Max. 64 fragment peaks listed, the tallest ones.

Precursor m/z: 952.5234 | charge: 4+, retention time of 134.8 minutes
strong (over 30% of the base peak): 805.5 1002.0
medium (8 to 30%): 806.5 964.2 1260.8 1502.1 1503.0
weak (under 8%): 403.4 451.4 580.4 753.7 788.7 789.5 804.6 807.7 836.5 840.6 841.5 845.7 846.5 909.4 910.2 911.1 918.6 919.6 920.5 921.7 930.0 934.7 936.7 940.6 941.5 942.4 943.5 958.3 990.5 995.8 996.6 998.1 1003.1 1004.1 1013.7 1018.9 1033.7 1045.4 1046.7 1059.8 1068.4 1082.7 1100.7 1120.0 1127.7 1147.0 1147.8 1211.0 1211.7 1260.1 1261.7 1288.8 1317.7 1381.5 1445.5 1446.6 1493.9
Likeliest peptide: (+304.21)-LLQIAGISPHGNALGASMQQQVNQQIPQEK(+304.21) (prob. 99%)
PTMs: a TMTpro tag on the N-terminus and a TMTpro tag on K30
Molecular formula: C153[13C]14H278N44[15N]4O50S
Calculated mass: 3806.0758 Da
Error: -3.0 ppm
Share of listed intensity explained: 31%
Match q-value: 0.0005
From protein: ATP-dependent clpX-like chaperone, mitochondrial (CLPX, O76031)
Location: 240-269
Residues whose order the peaks leave open: L1-L14, G15-Q20, N23-Q25, P27-K30
Assignments: y4++ (403.4); y4 (805.5); y4 iso1 (806.5); b14++ (845.7); y5 (918.6); y5 iso1 (919.6); y24-H2O+++ or y24-NH3+++ (964.2); b20++ (1147.0); b21++ (1211.0); b22++ (1260.1); b26++ (1502.1)

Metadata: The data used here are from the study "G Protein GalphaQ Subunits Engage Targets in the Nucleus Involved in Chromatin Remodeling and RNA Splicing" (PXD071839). The sample is from Homo sapiens. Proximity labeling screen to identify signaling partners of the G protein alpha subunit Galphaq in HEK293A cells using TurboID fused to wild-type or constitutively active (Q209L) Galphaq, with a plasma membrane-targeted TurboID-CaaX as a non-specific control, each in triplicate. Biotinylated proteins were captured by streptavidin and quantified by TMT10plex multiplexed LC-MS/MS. Recorded for this sample: strain: HEK293A; material: cells; extract: streptavidin pulldown of biotinylated proteins; multiplexed conditions: Galphaq(Q209L)-TurboID, Galphaq(wild type)-TurboID, TurboID-CaaX control. Peptides were generated by digestion with trypsin. Acquisition details: instrument Orbitrap Fusion, fragmentation CID. Expect fragment mass errors of up to 0.5 m/z.